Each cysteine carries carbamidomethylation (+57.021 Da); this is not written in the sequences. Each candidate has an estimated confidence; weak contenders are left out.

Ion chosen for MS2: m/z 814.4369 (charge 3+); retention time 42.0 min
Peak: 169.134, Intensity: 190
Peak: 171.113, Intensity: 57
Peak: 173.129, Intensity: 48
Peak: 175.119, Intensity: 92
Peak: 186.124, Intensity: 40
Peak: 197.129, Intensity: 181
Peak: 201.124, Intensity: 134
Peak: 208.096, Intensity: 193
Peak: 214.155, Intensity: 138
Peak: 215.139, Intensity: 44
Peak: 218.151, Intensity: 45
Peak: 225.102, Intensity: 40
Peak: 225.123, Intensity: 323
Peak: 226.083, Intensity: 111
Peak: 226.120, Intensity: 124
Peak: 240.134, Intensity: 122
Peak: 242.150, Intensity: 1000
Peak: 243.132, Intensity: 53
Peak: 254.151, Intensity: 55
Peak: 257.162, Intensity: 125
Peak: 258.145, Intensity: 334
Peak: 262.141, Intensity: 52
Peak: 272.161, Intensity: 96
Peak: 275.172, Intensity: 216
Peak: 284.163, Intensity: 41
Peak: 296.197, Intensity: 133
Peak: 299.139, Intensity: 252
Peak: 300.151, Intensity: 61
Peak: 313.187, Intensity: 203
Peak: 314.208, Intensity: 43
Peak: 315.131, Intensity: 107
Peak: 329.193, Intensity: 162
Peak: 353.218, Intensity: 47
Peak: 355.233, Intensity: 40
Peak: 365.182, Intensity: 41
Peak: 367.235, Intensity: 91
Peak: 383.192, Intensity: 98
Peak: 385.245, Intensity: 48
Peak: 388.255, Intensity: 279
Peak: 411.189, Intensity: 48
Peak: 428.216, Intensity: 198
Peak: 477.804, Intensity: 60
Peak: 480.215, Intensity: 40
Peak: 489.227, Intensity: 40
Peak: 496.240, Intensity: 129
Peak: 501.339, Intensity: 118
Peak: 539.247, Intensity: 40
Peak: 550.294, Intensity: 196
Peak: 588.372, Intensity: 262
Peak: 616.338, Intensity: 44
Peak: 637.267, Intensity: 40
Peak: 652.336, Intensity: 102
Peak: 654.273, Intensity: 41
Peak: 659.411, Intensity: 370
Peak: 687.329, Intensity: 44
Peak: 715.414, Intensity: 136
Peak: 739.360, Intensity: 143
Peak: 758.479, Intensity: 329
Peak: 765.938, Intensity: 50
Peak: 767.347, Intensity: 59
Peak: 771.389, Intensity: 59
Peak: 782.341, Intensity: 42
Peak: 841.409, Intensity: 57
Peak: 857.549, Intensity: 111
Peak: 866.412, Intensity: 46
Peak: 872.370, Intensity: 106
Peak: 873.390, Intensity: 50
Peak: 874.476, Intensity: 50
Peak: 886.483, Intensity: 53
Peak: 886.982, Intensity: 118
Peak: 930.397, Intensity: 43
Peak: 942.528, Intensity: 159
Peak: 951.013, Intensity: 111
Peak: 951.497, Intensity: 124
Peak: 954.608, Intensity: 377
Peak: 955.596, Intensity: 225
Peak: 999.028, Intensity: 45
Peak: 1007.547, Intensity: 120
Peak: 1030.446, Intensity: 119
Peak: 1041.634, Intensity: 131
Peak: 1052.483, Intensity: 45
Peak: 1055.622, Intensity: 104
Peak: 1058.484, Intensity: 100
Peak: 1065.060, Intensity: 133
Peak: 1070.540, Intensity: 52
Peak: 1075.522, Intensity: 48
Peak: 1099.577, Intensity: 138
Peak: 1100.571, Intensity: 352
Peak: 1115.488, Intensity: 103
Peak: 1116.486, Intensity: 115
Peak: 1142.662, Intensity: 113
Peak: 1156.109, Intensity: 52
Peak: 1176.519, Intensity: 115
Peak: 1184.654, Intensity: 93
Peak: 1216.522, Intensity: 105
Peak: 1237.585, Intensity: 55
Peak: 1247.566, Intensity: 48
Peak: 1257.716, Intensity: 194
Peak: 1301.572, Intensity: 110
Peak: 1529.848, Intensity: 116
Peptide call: LQADIENQSGKDTSPVVASLLQK - 99%
Modified residues: none
Matched intensity: 59%
Bonds covered: 16 of 22
Protein's organism: Mus musculus
Precursor neutral mass: 2440.289 Da
Order not shown by the fragments: L1-Q2, N7-Q8, S9-K11, D12-T13, Q22-K23
Peak identities:
* 169.13 = PV-28 internal
* 171.11 = VA internal
* 173.13 = SL-28 internal
* 186.12 = GK internal
* 197.13 = PV internal
* 201.12 = SL internal
* 214.16 = a2
* 225.12 = b2-17
* 242.15 = b2
* 254.15 = ASL-18 internal
* 257.16 = y2-18
* 258.15 = y2-17
* 272.16 = ASL internal
* 275.17 = y2
* 284.16 = SPV internal
* 296.20 = PVV internal
* 313.19 = b3
* 314.21 = SLL internal
* 315.13 = QAD internal
* 355.23 = LLQ internal
* 367.24 = PVVA internal
* 385.25 = ASLL internal
* 388.26 = y3
* 411.19 = b4-17
* 428.22 = b4
* 477.80 = y9^2+
* 501.34 = y4
* 588.37 = y5
* 652.34 = b6-18
* 659.41 = y6
* 758.48 = y7
* 857.55 = y8
* 886.48 = y17^2+
* 951.01 = y18^2+
* 954.61 = y9
* 999.03 = y19-17^2+
* 1007.55 = y19^2+
* 1041.63 = y10
* 1065.06 = y20^2+
* 1100.57 = y21^2+
* 1156.11 = y22-17^2+
* 1257.72 = y12
* 1529.85 = y15

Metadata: Origin (species): Mus musculus. Enzyme used for proteolysis: trypsin. The data come from Q Exactive.